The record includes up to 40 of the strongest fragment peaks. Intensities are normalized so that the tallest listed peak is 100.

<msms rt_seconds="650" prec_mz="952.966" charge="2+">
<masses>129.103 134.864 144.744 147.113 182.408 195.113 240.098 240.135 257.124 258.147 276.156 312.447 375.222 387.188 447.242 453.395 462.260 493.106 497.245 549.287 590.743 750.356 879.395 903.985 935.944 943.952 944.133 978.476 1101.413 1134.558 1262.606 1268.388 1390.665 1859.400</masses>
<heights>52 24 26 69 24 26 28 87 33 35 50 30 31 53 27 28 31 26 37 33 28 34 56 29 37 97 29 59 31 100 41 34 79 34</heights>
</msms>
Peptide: EKEQQQGVVENSSSVEK
Certainty: firm
PTMs: none
Monoisotopic mass: 1903.9123 Da
Intensity explained: 68%
Measured neutral mass: 1903.917 Da
Residues the ladder does not order: E1-K2, G7-V8, N11-S12
Fragment ions:
1134.56	y11
943.95	p-18(2+)
240.14	b2-18
1390.67	y13
147.11	y1
978.48	y9
879.40	y8
387.19	b3
129.10	y1-18
276.16	y2
1262.61	y12
497.25	b4-18
258.15	b2
750.36	y7
549.29	y5
257.12	internal QQ
462.26	y4
375.22	y3

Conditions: For digestion, trypsin was used. The fragmentation method was HCD, and the measurements were made on Q Exactive HF.